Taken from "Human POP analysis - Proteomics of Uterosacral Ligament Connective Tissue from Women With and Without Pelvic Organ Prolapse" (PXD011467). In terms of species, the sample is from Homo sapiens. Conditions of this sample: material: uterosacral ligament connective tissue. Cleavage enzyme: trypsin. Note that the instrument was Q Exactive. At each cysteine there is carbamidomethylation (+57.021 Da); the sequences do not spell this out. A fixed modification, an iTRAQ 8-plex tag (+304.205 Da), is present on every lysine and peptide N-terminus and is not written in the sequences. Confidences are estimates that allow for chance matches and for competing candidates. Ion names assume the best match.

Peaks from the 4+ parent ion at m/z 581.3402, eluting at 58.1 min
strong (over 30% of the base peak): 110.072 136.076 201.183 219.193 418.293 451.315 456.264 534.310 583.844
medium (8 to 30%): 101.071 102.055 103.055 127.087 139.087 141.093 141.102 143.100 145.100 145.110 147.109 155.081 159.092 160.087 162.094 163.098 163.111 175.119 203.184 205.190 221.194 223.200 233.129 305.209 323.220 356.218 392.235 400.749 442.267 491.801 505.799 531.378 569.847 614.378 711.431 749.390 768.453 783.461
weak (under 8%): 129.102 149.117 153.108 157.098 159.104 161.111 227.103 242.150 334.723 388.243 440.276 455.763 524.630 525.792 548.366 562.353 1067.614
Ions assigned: 101.071 Imm-Q | 110.072 Imm-H | 127.087 GP-CO internal | 129.102 VG-CO internal | 136.076 Imm-Y | 155.081 GP internal | 157.098 VG internal | 242.150 IQ internal | 305.209 cleaved tag | 334.723 b3++ | 356.218 y3++ | 392.235 b4++ | 418.293 b1 | 451.315 y1 | 456.264 b5++ | 505.799 b6++ | 525.792 b7-NH3++ | 531.378 b2 | 534.310 b7++ | 583.844 b8++ | 614.378 y2 | 711.431 y3 | 768.453 y4 | 783.461 b4 | 1067.614 b7
Likeliest peptide: LLHDQVGVIQFGPYK
Match probability: 99%
Elemental formula: C95[13C]14H172N26[15N]2O27
Calculated mass: 2321.3357 Da
Precursor mass error: -1.7 ppm
Intensity explained: 54%
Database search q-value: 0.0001
Protein's organism: Homo sapiens
Precursor neutral mass: 2321.332 Da
Stretches of unproven order: I9-F11